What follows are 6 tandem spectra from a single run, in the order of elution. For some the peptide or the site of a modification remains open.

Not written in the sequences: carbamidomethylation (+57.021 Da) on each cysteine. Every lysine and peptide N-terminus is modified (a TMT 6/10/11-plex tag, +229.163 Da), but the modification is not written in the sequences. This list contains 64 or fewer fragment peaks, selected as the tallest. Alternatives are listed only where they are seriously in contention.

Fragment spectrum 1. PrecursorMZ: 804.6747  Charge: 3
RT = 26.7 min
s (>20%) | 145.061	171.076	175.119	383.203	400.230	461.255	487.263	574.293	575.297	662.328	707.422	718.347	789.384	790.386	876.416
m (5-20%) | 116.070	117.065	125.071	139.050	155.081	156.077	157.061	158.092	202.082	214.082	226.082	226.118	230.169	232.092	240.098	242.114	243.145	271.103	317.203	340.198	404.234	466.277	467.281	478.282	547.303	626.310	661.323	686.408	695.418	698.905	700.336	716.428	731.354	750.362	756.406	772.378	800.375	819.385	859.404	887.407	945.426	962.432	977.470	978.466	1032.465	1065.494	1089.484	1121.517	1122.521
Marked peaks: y1 +R at 175.119; y4 +PGA at 400.230; y5 +S at 487.263; y6 +S at 574.293; y7 +S at 661.323; y8 +G at 718.347; y9 +A at 789.384; y10 +S at 876.416; y11 +T at 977.470; y13 +GS at 1121.517; b1 +S at 317.203; b2 +S at 404.234; b3 +G at 461.255; b4 +N at 575.297; b5 +S at 662.328; y1-NH3 at 158.092; y4-NH3 at 383.203; y8-H2O at 700.336; b6-H3PO4 at 731.354; b9-H3PO4 at 962.432; a4 at 547.303; internal SG-CO at 117.065; internal SG at 145.061; internal PG at 155.081; internal NS at 202.082; internal SSG-H2O at 214.082; internal PGA at 226.118; internal SSG at 232.092; internal SPG at 242.114; intact tag at 230.169
Candidate: SSGNSS[+79.9663]SSGSGSGSTSAGSSSPGAR [40%]; or SSGNSSS[+79.9663]SGSGSGSTSAGSSSPGAR [25%]; or SSGNSSSS[+79.9663]GSGSGSTSAGSSSPGAR [20%]; or SSGNSSSSGS[+79.9663]GSGSTSAGSSSPGAR [5%]
Same sequence; the site is what is uncertain.

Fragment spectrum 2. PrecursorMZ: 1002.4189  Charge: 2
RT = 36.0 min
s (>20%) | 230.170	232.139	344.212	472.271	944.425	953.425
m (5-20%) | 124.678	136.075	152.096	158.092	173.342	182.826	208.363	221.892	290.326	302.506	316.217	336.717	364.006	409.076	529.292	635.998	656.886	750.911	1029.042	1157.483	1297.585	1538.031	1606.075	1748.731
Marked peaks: y2 +GR at 232.139; b1 +N at 344.212; b2 +Q at 472.271; b3 +G at 529.292; y1-NH3 at 158.092; y13-H3PO4 at 1157.483; a1 at 316.217; p-H3PO4²⁺ at 953.425; Imm-Y at 136.075; intact tag at 230.170
Candidate: NQGGYGGSSSSSSYGS[+79.9663]GR [25%]; or NQGGYGGSSSSS[+79.9663]SYGSGR [10%]; or NQGGYGGSSSS[+79.9663]SSYGSGR [10%]; or NQGGYGGSS[+79.9663]SSSSYGSGR [10%]; or none of these [45%]
Same sequence; the site is what is uncertain.

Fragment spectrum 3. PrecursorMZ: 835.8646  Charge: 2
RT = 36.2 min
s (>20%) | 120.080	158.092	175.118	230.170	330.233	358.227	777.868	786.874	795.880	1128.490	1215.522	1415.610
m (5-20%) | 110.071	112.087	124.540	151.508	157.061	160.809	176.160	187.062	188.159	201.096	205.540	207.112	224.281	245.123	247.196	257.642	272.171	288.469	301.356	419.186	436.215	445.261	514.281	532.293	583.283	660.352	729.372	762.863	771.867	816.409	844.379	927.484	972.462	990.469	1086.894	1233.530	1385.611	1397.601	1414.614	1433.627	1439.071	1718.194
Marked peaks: y1 +R at 175.118; y4 +SSS at 436.215; y5 +F at 583.283; y8 +SSS at 844.379; b1 +Q at 358.227; b2 +S at 445.261; b3 +S at 532.293; b5 +GA at 660.352; y1-NH3 at 158.092; y2-NH3 at 245.123; y4-NH3 at 419.186; y12-H3PO4 at 1128.490; y13-H3PO4 at 1215.522; b3-H2O at 514.281; b6-H3PO4 at 729.372; b7-H3PO4 at 816.409; b9-H3PO4 at 990.469; a1 at 330.233; p-H3PO4²⁺ at 786.874; Imm-R-NH3 at 112.087; Imm-F at 120.080; intact tag at 230.170
Candidate: QSSGAS[+79.9663]SSSFSSSR [95%]
Chemical formula: C60[13C]4H105N19[15N]O30P; Backbone bonds with an ion: 8 of 13; Residues the ladder does not order: G4-A5

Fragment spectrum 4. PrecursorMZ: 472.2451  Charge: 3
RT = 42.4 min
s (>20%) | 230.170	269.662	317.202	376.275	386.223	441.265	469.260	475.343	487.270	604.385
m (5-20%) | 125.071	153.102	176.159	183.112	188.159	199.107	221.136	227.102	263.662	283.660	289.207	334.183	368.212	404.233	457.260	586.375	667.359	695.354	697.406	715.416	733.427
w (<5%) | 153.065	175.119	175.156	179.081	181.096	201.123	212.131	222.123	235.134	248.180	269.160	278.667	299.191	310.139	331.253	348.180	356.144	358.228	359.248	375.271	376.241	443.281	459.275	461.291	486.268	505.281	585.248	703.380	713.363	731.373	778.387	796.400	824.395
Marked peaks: y1 +K at 376.275; y2 +V at 475.343; y3 +E at 604.385; y4 +E at 733.427; b1 +S at 317.202; b2 +S at 404.233; b3 +T[+79.9663] at 585.248; y1-NH3 at 359.248; y3-H2O at 586.375; y4-H2O at 715.416; y6-H3PO4²⁺ at 457.260; b2-H2O at 386.223; b3-H3PO4 at 487.270; b5-H3PO4 at 713.363; a1 at 289.207; a2 at 376.241; internal PE-CO at 199.107; internal PE at 227.102; internal PEE at 356.144; intact tag at 230.170
Candidate: SST[+79.9663]PEEVK [98%]
Chemical formula: C52[13C]8H102N11[15N]2O23P; Backbone bonds with an ion: 7 of 7; Residues the ladder does not order: none

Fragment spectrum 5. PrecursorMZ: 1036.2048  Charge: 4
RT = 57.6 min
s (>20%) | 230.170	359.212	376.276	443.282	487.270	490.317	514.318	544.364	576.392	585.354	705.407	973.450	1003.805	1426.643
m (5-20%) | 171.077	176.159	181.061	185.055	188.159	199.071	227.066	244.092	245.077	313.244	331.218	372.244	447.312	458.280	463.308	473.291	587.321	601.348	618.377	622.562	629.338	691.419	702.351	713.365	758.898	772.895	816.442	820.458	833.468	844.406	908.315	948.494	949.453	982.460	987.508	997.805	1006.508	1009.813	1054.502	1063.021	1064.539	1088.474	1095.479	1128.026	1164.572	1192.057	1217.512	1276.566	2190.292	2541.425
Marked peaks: y1 +K at 376.276; y2 +N at 490.317; y3 +Q at 618.377; y4 +S at 705.407; y5 +Q at 833.468; y6 +D at 948.494; y8 +SE at 1164.572; b1 +E at 359.212; b2 +Q at 487.270; b4 +PE at 713.365; b5 +M at 844.406; b6 +E at 973.450; b7 +D at 1088.474; y2-NH3 at 473.291; y3-NH3 at 601.348; y5-NH3 at 816.442; a1 at 331.218; intact tag at 230.170
Candidate: EQPEMEDANS[+79.9663]EKS[+79.9663]INEENGEVSEDQSQNK [85%]; or none of these [15%]
Chemical formula: C153[13C]12H266N41[15N]3O73P2S; Backbone bonds with an ion: 13 of 28; Residues the ladder does not order: P3-E4, A8-V21, S22-E23

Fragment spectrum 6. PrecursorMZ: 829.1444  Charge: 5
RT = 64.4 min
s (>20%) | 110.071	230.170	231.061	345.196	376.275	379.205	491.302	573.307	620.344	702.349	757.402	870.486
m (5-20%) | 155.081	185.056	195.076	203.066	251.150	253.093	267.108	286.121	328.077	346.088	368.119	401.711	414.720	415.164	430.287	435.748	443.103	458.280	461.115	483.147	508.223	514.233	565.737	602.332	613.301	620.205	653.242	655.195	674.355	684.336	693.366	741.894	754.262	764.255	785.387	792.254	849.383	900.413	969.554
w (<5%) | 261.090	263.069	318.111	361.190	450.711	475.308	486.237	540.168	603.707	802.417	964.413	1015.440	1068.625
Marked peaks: y1 +K at 376.275; y2 +D at 491.302; y3 +E at 620.344; y4 +H at 757.402; y4²⁺ at 379.205; y5 +L at 870.486; y5²⁺ at 435.748; y6 +V at 969.554; y7 +V at 1068.625; y10²⁺ +GME at 693.366; y11²⁺ +P at 741.894; b1 +D at 345.196; b2 +L at 458.280; b3 +D at 573.307; b4 +E at 702.349; b5 +M[+15.9949] at 849.383; b6 +D at 964.413; y3-H2O at 602.332; b4-H2O at 684.336; b5-CH4SO at 785.387; b6-CH4SO at 900.413; b7-CH4SO at 1015.440; a2 at 430.287; a4 at 674.355; internal PG at 155.081; internal DD-CO at 203.066; internal DD at 231.061; internal LH at 251.150; internal DH at 253.093; internal ME at 261.090; internal M[+15.9949]D at 263.069; internal HE at 267.108; internal PGM at 286.121; internal GME at 318.111; internal DDD at 346.088; internal DHD at 368.119; internal PGME at 415.164; internal DDDD at 461.115; internal DHDD at 483.147; internal PGMEV at 514.233; internal PGMEVV at 613.301; Imm-H at 110.071; intact tag at 230.170
Candidate: DLDEM[+15.9949]DDDDDDDDVGDHDDDHPGMEVVLHEDK [90%]
Chemical formula: C161[13C]8H251N41[15N]2O74S2; Backbone bonds with an ion: 15 of 31; Residues the ladder does not order: D7-H21, G23-E25

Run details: The material is from Homo sapiens. The sample: material: biliary tract cancer cells; strain: KKU-100; time: 30 min; extract: Fe(III)-IMAC phosphopeptide enrichment. Digestion of the proteins employed trypsin. Acquisition was done on Q Exactive.